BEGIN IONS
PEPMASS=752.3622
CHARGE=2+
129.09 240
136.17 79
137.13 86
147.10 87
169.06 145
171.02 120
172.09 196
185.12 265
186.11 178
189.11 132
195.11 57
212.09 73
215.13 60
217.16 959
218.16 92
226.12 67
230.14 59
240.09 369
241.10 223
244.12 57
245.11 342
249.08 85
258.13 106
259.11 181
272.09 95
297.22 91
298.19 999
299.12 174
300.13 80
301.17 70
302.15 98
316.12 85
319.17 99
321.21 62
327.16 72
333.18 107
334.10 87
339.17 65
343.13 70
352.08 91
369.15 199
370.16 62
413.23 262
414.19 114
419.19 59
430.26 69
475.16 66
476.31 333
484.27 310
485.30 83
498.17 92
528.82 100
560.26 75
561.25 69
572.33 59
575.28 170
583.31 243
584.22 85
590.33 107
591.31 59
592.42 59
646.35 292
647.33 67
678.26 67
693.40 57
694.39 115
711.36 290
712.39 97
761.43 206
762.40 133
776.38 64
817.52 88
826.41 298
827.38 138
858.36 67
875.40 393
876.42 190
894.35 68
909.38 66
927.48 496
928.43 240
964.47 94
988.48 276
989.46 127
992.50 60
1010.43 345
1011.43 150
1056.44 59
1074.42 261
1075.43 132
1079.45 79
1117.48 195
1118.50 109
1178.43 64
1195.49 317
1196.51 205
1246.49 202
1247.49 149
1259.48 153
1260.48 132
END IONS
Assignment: MLGQM[Oxidation]TDQVADLR[Label:13C(6)15N(4)]
Match probability: 0.99
Calculated monoisotopic mass: 1502.7097 Da; Mass error: +0.1 ppm; Explained intensity: 41%; Bond coverage: 11 of 12; Protein: Vinculin (VCL, P18206); Observed mass: 1502.710 Da; Order not fixed by the main ion series: M1-L2
Matched peaks:
y1	185.12
a2	217.16
b2	245.11
y2	298.19
b3	302.15
y3	413.23
b4	430.26
y4	484.27
y4 M+1	485.30
b5-NH3	560.26
y5	583.31
y5 M+1	584.22
b6	678.26
y6-H2O	693.40
y6-NH3	694.39
y6	711.36
y6 M+1	712.39
b7-NH3	776.38
y7	826.41
y7 M+1	827.38
y8-H2O	909.38
y8	927.48
y8 M+1	928.43
a9	992.50
y9-H2O	1056.44
y9 or b10-NH3	1074.42
a11	1178.43
y11	1259.48
y11 M+1	1260.48

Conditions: Taxon: Homo sapiens. Recorded on Orbitrap Fusion. Low-resolution MS/MS; allow 0.5 m/z on fragment masses.